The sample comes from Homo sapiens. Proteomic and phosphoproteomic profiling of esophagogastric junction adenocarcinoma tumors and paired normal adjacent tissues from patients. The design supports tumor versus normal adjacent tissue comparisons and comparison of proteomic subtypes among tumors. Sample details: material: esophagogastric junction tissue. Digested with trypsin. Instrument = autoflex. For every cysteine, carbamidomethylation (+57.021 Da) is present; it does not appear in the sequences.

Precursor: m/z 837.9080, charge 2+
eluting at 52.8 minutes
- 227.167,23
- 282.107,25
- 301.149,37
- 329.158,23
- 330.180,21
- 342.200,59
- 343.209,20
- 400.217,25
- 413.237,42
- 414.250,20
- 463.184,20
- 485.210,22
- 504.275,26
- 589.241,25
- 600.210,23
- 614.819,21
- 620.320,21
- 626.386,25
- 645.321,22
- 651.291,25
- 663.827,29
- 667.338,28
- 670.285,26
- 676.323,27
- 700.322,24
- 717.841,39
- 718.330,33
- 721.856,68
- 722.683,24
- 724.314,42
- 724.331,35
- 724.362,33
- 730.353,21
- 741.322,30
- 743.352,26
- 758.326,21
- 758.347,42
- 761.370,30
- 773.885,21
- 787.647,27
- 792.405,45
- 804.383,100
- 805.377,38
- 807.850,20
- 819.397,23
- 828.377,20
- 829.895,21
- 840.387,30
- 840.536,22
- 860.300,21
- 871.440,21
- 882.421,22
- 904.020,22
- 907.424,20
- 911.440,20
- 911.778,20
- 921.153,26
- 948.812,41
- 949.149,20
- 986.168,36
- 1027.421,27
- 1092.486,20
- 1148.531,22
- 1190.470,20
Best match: DLLANCAIQGDLESR 99%
Elemental formula: C68H115N21O26S; Monoisotopic mass: 1673.8043 Da; Precursor error: -1.7 ppm; Intensity explained: 22%; Organism: Homo sapiens; Measured neutral mass: 1673.801 Da; Order not shown by the fragments: D1-L3, C6-A7, G10-D11, L12-R15
Ion assignments:
y4 504.275
y6 676.323
y7 804.383
y10 1148.531
b3 342.200
b4 413.237
b7 758.347
b6-NH3 670.285
b7-NH3 741.322
a7 730.353